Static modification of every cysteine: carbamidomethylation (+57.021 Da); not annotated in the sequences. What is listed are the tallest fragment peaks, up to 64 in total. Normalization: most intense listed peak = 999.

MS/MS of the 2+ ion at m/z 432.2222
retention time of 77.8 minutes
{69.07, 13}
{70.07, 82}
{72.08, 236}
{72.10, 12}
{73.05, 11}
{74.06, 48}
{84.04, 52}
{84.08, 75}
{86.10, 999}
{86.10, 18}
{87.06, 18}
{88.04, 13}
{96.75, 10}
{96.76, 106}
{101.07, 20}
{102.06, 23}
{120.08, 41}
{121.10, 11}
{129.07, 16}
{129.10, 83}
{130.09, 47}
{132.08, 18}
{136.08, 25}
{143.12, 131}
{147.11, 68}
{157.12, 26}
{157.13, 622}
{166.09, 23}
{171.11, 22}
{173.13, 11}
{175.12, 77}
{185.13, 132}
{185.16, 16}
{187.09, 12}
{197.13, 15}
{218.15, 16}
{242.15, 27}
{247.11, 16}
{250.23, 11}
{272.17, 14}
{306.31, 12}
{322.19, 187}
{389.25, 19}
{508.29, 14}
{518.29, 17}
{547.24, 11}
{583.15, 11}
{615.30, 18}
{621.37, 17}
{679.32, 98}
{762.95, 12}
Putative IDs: {"ALGANDFR": "fair, 75%", "something unlisted": "speculative, 25%"}
Assignments: Imm-L/I = 86.10; a2 = 157.13; y2 = 322.19; b2 = 185.13; internal-LG-CO = 143.12; y6 = 679.32; y1 = 175.12; Imm-F = 120.08; b3 = 242.15; internal-LG = 171.11; internal-GA-CO = 101.07; Imm-N = 87.06; internal-GA = 129.07; Imm-D = 88.04

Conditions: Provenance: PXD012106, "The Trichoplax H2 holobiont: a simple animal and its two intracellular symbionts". The sample was sourced from Trichoplax sp. H2. The protein sample was treated with trypsin for digestion. Acquisition details: instrument Q Exactive, fragmentation HCD.